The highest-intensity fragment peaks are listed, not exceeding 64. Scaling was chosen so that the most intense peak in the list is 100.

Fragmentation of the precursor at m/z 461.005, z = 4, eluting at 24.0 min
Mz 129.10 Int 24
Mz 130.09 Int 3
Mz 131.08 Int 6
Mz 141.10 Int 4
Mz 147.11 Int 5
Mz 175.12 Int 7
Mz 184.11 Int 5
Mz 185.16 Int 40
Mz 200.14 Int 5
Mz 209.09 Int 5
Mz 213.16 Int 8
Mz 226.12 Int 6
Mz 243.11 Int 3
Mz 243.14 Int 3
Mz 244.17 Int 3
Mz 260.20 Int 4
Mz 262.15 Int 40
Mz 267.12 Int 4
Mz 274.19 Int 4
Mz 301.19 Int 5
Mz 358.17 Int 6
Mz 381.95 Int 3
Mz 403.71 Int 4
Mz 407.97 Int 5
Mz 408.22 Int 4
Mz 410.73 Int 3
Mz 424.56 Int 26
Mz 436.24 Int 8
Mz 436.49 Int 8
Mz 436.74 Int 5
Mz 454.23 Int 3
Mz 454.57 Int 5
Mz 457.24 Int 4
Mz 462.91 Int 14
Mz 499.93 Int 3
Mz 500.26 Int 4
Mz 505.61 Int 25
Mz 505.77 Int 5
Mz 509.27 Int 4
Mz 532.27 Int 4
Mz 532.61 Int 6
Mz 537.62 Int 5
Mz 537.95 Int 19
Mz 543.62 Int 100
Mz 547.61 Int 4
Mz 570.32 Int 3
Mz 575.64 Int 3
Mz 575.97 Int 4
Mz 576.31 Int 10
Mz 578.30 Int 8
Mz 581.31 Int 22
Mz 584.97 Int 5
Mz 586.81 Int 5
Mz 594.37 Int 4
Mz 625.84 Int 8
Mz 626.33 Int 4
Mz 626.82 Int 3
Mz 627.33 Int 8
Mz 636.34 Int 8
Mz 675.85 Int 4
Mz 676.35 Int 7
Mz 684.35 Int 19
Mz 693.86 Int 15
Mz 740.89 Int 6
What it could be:
- VINKDVGIERSRPDSR: 0.99
Modifications: none | Formula: C76H133N27O26 | Monoisotopic mass: 1839.9915 Da | Matched intensity: 61% | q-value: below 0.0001 | Protein: Protein PRRC2C (Prrc2c, Q3TLH4) | Location: 1114-1129 | Organism: Mus musculus | Neutral mass: 1839.991 Da | Residues whose order the peaks leave open: G7-D14
Marked peaks:
- 175.12: y1
- 185.16: a2
- 213.16: b2
- 243.14: internal NK
- 262.15: y2
- 358.17: internal NKD
- 407.97: y14⁴⁺
- 408.22: y14⁴⁺ 13C
- 424.56: y11³⁺
- 436.24: y15⁴⁺
- 436.49: y15⁴⁺ 13C
- 436.74: y15⁴⁺ 13C2
- 457.24: internal NKDV
- 462.91: y12³⁺
- 505.61: y13³⁺
- 543.62: y14³⁺
- 578.30: y10-NH3²⁺
- 581.31: y15³⁺
- 586.81: y10²⁺
- 627.33: y11-H2O²⁺
- 636.34: y11²⁺
- 693.86: y12²⁺

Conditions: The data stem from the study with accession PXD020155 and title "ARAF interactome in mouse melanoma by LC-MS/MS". Sample: Mus musculus. The sample: strain: NRAS-mutated mouse melanoma cells; material: cultured melanoma cells; medium: HAM F-12 with 10% fetal bovine serum; extract: anti-ARAF immunoprecipitation, on-bead tryptic digest. Peptides were generated by digestion with trypsin. How were the spectra acquired? On Q Exactive HF-X, using HCD.